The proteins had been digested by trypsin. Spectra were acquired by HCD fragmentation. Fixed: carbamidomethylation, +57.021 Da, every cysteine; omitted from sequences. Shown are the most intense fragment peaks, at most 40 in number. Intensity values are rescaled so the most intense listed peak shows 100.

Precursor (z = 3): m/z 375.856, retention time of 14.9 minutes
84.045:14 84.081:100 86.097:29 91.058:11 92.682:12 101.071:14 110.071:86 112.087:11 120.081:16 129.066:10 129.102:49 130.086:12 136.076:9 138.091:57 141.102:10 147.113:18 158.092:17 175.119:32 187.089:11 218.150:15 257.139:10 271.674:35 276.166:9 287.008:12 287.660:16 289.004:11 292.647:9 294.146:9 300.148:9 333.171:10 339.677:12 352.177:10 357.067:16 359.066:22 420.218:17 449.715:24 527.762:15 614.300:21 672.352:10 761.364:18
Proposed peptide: AGVHFGH[+15.9949]QTR (0.50)
Precursor neutral mass: 1124.546 Da
Assignments: 110.071 H immonium | 175.119 y1 | 449.715 y7^2+ | 614.300 y5 | 761.364 y6 | 158.092 y1-NH3 | 120.081 F immonium | 527.762 y9^2+ | 84.045 Q-NH3 immonium | 101.071 a2 | 112.087 R-NH3 immonium | 333.171 y8^3+ | 352.177 y9^3+ | 129.066 b2 | 276.166 y2 | 300.148 y7^3+